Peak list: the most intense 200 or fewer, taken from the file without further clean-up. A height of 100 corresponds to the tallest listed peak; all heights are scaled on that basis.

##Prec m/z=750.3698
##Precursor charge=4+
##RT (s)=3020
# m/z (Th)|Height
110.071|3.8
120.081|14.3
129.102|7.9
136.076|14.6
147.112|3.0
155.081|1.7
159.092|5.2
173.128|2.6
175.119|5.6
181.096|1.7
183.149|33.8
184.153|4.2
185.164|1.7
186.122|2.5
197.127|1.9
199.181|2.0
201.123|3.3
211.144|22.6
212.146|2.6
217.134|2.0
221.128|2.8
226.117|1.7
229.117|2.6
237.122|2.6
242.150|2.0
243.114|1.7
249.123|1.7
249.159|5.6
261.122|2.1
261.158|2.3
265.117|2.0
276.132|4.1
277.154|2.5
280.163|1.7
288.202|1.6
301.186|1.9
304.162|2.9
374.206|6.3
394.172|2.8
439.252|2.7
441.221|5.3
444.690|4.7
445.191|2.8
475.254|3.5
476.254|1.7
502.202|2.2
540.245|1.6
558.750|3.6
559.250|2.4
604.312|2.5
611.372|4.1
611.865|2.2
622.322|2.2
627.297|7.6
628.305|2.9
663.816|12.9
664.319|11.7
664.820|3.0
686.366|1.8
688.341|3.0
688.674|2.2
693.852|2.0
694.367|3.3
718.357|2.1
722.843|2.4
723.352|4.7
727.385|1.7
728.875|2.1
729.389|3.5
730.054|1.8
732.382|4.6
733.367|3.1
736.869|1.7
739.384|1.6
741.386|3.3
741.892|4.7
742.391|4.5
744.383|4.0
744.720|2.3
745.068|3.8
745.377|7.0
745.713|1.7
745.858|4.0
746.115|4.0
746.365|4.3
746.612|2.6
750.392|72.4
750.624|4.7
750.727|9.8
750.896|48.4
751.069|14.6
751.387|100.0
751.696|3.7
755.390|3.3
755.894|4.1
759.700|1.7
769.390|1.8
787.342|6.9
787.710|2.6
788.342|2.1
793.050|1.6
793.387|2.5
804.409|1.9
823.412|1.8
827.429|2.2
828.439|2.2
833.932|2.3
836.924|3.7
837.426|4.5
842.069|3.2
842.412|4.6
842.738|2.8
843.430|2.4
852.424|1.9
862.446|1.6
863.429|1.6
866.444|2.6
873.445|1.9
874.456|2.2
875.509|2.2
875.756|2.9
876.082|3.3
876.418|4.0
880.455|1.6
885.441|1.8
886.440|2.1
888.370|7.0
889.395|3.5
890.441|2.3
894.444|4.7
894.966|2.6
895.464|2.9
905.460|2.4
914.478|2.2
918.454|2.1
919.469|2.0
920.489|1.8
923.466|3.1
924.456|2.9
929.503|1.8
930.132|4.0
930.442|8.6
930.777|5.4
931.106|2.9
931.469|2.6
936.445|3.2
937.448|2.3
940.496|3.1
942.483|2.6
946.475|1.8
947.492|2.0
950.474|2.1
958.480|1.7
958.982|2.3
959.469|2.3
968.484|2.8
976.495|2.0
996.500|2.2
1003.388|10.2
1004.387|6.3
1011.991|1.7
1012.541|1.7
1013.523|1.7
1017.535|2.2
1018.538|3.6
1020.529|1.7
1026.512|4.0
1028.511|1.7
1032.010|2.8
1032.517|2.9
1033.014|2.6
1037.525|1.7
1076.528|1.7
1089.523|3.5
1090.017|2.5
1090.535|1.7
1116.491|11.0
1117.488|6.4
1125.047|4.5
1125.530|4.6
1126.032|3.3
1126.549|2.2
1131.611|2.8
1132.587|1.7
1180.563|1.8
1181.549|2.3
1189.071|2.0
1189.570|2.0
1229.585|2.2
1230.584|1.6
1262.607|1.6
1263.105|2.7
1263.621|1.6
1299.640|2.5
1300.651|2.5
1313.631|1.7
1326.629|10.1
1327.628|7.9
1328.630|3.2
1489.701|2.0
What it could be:
* PLYTFQADFQGKLYPILDTC[Carbamidomethyl]WHER | secure
Chemical formula: C140H200N34O38S
Calculated mass: 2997.4483 Da
Matched intensity: 43%
Backbone bonds with an ion: 20 of 23
Measured neutral mass: 2997.450 Da
Peak labels: 110.071 immonium H | 120.081 immonium F | 136.076 immonium Y | 159.092 immonium W | 175.119 y1 | 183.149 a2 | 184.153 a2 isotope | 186.122 int(GK) | 201.123 int(LD-CO) | 211.144 b2 | 212.146 b2 isotope | 221.128 int(TF-CO) | 229.117 int(LD) | 237.122 int(YT-CO) | 249.123 int(TF) | 249.159 int(LY-CO) | 261.122 int(YP) | 265.117 int(YT) | 276.132 int(FQ) | 277.154 int(LY) | 304.162 y2 | 374.206 b3 | 394.172 y5++ | 439.252 int(PILD) | 441.221 y3 | 444.690 y6++ | 445.191 y6++ isotope | 475.254 b4 | 476.254 b4 isotope | 502.202 y7++ | 540.245 int(YTFQ) | 558.750 y8++ | 559.250 y8++ isotope | 604.312 b5-H2O | 622.322 b5 | 627.297 y4 | 628.305 y4 isotope | 663.816 y10++ | 664.319 y10++ isotope | 664.820 y10++ 2nd isotope | 688.341 y16+++ | 688.674 y16+++ isotope | 732.382 b6-H2O | 733.367 b6-NH3 | 745.858 precursor-H2O++++ | 746.115 precursor-NH3++++ | 746.365 precursor-NH3++++ isotope | 746.612 precursor-NH3++++ 2nd isotope | 755.390 b13++ | 755.894 b13++ isotope | 787.342 y5 | 788.342 y5 isotope | 793.050 y19+++ | 793.387 y19+++ isotope | 836.924 b14++ | 837.426 b14++ isotope | 842.069 y20+++ | 875.756 y21+++ | 885.441 b15++ | 888.370 y6 | 894.444 y14++ | 936.445 b8 | 937.448 b8 isotope | 958.480 y15++ | 958.982 y15++ isotope | 1003.388 y7 | 1004.387 y7 isotope | 1032.010 y16++ | 1032.517 y16++ isotope | 1033.014 y16++ 2nd isotope | 1089.523 y17++ | 1090.017 y17++ isotope | 1116.491 y8 | 1117.488 y8 isotope | 1125.047 y18++ | 1180.563 y19-NH3++ | 1189.071 y19++ | 1189.570 y19++ isotope | 1229.585 y9 | 1230.584 y9 isotope | 1262.607 y20++ | 1263.105 y20++ isotope | 1326.629 y10 | 1327.628 y10 isotope | 1328.630 y10 2nd isotope | 1489.701 y11

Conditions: Recorded for this sample: run type: standard. Tandem mass spectra were obtained by HCD. These are synthetic peptides, not a digest.